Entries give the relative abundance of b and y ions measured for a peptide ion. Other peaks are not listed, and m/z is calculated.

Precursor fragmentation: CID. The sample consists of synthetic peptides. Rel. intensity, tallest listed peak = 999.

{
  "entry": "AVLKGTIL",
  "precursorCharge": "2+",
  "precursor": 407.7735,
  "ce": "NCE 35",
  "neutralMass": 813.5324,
  "data": [[132.102,182,"y1"],[171.113,268,"b2"],[245.186,40,"y2"],[284.197,55,"b3"],[322.721,21,"y6(2+)"],[342.226,31,"b7(2+)"],[346.234,2,"y3"],[372.255,18,"y7(2+)"],[412.292,7,"b4"],[469.313,4,"b5"],[531.350,92,"y5"],[570.361,64,"b6"],[644.434,999,"y6"],[683.445,908,"b7"],[743.503,3,"y7"]]
}

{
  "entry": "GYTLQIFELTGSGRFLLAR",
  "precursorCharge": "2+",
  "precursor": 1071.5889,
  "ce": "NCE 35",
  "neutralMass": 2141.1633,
  "data": [[322.140,13,"b3"],[359.240,32,"y3"],[435.224,115,"b4"],[472.324,77,"y4"],[539.312,32,"y10(2+)"],[563.282,57,"b5"],[595.854,490,"y11(2+)"],[619.393,265,"y5"],[660.375,45,"y12(2+)"],[676.366,132,"b6"],[733.909,238,"y13(2+)"],[762.396,135,"b14(2+)"],[775.494,46,"y6"],[790.451,274,"y14(2+)"],[823.435,214,"b7"],[832.515,219,"y7"],[835.930,251,"b15(2+)"],[854.481,212,"y15(2+)"],[892.473,249,"b16(2+)"],[911.023,199,"y16(2+)"],[919.547,279,"y8"],[949.015,340,"b17(2+)"],[952.477,265,"b8"],[961.547,184,"y17(2+)"],[976.569,424,"y9"],[984.533,313,"b18(2+)"],[1043.078,999,"y18(2+)"],[1077.616,111,"y10"],[1166.609,120,"b10"],[1190.700,535,"y11"],[1223.631,122,"b11"],[1310.663,262,"b12"],[1466.811,275,"y13"],[1523.785,309,"b14"],[1579.896,189,"y14"],[1670.854,127,"b15"],[1707.954,135,"y15"],[1783.938,61,"b16"],[1968.059,673,"b18"]]
}

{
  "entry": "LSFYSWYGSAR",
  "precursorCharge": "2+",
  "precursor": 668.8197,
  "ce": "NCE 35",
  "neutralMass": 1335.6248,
  "data": [[201.123,22,"b2"],[246.156,51,"y2"],[277.140,22,"y5(2+)"],[333.188,85,"y3"],[348.192,84,"b3"],[370.180,15,"y6(2+)"],[390.210,483,"y4"],[495.227,25,"y8(2+)"],[511.255,175,"b4"],[553.273,699,"y5"],[568.762,691,"y9(2+)"],[598.287,91,"b5"],[612.278,139,"y10(2+)"],[739.352,570,"y6"],[784.366,181,"b6"],[826.384,999,"y7"],[947.430,145,"b7"],[989.448,477,"y8"],[1004.451,70,"b8"],[1091.483,39,"b9"],[1136.516,233,"y9"],[1162.520,49,"b10"],[1223.548,64,"y10"]]
}

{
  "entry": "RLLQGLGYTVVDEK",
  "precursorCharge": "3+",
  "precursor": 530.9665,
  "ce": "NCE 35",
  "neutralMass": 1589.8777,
  "data": [[192.142,3,"b3(2+)"],[196.095,17,"y3(2+)"],[245.629,16,"y4(2+)"],[256.171,42,"b4(2+)"],[270.192,17,"b2"],[276.155,330,"y2"],[284.682,139,"b5(2+)"],[295.163,43,"y5(2+)"],[341.224,497,"b6(2+)"],[345.687,219,"y6(2+)"],[369.735,488,"b7(2+)"],[383.277,125,"b3"],[391.182,489,"y3"],[427.219,388,"y7(2+)"],[451.266,978,"b8(2+)"],[455.729,327,"y8(2+)"],[490.251,999,"y4"],[501.790,559,"b9(2+)"],[511.335,262,"b4"],[512.271,496,"y9(2+)"],[540.782,48,"y10(2+)"],[551.324,779,"b10(2+)"],[568.357,707,"b5"],[589.319,558,"y5"],[600.859,856,"b11(2+)"],[604.812,30,"y11(2+)"],[658.372,823,"b12(2+)"],[661.354,24,"y12(2+)"],[681.441,529,"b6"],[690.367,859,"y6"],[717.896,15,"y13(2+)"],[722.893,287,"b13(2+)"],[738.462,400,"b7"],[853.430,227,"y7"],[901.525,130,"b8"],[910.452,595,"y8"],[1002.573,28,"b9"],[1023.536,6,"y9"],[1080.557,11,"y10"],[1101.641,10,"b10"]]
}

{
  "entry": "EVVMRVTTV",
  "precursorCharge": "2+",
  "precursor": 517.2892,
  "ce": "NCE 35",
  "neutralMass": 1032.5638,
  "data": [[219.134,999,"y2"],[229.118,255,"b2"],[288.179,5,"y5(2+)"],[308.168,3,"b5(2+)"],[320.182,385,"y3"],[328.187,120,"b3"],[353.699,4,"y6(2+)"],[403.234,450,"y7(2+)"],[408.226,42,"b7(2+)"],[419.250,220,"y4"],[458.750,613,"b8(2+)"],[459.227,613,"b4"],[575.351,757,"y5"],[615.328,106,"b5"],[706.392,706,"y6"],[714.397,213,"b6"],[805.460,984,"y7"],[815.444,737,"b7"],[904.528,1,"y8"],[916.492,133,"b8"]]
}